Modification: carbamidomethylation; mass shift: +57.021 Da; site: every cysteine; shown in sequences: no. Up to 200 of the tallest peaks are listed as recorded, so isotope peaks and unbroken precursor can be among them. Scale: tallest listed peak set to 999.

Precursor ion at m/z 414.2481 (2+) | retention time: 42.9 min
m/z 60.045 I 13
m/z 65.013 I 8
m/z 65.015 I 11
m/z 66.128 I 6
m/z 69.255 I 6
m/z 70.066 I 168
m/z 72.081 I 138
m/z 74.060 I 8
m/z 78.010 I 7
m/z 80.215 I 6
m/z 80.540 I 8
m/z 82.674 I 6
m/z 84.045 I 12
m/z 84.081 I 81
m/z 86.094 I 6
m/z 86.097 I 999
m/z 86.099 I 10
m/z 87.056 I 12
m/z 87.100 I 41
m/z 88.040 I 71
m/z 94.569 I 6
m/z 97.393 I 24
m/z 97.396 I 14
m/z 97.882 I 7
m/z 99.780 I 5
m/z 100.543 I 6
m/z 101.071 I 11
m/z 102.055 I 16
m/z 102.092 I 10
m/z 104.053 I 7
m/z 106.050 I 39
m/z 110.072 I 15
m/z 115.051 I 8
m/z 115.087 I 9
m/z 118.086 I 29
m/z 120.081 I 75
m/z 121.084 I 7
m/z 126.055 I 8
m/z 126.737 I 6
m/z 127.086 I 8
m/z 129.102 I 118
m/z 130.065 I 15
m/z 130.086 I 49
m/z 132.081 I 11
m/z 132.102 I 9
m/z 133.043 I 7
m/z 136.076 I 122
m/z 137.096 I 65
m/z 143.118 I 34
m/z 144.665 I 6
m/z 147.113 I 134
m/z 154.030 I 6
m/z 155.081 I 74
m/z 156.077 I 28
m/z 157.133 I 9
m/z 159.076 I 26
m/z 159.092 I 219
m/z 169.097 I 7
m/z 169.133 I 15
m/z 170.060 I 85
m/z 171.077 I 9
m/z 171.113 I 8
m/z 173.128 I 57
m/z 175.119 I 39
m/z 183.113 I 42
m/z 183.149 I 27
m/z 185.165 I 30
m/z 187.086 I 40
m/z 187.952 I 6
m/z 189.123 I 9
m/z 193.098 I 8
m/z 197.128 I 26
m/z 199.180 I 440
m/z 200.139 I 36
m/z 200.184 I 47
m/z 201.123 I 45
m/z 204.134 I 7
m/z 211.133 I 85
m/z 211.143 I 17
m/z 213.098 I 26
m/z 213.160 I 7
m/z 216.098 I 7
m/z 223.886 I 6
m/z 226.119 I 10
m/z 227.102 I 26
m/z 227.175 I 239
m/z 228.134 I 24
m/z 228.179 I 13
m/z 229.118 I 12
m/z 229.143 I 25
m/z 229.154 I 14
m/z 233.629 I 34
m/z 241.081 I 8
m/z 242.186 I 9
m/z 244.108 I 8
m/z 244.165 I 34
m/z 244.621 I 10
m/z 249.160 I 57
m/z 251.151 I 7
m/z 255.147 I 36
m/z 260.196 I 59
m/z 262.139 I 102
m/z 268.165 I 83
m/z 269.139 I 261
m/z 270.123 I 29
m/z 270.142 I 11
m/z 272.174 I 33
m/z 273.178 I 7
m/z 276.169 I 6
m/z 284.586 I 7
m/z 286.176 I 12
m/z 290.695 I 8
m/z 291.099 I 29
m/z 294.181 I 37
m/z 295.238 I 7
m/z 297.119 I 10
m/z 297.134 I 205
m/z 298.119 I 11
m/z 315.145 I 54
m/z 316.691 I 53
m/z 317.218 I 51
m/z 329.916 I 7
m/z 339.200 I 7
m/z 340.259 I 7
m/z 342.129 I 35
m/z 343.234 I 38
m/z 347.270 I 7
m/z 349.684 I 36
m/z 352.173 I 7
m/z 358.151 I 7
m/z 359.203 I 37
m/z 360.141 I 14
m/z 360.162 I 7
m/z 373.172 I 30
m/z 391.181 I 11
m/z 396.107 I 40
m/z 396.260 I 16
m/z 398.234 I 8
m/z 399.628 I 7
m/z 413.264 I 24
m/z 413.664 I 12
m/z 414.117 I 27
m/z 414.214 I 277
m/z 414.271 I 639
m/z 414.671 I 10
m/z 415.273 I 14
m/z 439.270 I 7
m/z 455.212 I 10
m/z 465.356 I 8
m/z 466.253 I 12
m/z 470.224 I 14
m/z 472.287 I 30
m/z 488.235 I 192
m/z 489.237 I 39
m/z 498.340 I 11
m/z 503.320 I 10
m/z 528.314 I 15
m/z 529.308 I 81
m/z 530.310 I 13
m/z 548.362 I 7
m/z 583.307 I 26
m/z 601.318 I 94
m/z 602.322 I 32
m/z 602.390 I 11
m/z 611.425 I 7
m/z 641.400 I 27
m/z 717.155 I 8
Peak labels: 147.113 (y1 +K), 262.139 (y2 +D), 391.181 (y3 +E), 488.235 (y4 +P), 244.621 (y4^2), 601.318 (y5 +L), 227.175 (b2 +LL), 340.259 (b3 +L), 129.102 (y1-18), 130.086 (y1-17), 373.172 (y3-18), 470.224 (y4-18), 583.307 (y5-18), 199.180 (a2), 183.149 (int. LP-28), 211.143 (int. LP), 227.102 (int. PE), 342.129 (int. PED), 455.212 (int. LPED), 70.066 (Imm-P), 84.045 (Imm-E-18), 84.081 (Imm-K-17), 86.097 (Imm-L/I), 88.040 (Imm-D), 102.055 (Imm-E), 87.100 (Imm-L/I isotope), 200.184 (a2 isotope), 228.179 (b2 isotope), 489.237 (y4 isotope), 602.322 (y5 isotope)
Assignment: LLLPEDK [95%]
Mods: none | Formula: C38H66N8O12 | Intensity explained: 41% | Bonds covered: 5 of 6 | Residues whose order the peaks leave open: none

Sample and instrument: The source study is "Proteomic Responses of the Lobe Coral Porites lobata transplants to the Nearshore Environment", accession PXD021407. Sample organism: Porites lobata. Experimental condition: material: coral fragment; extract: host S9 post-mitochondrial protein fraction, tryptic digest. The proteins underwent trypsin digestion. Peptides were fragmented with HCD and the spectra were recorded on Q Exactive.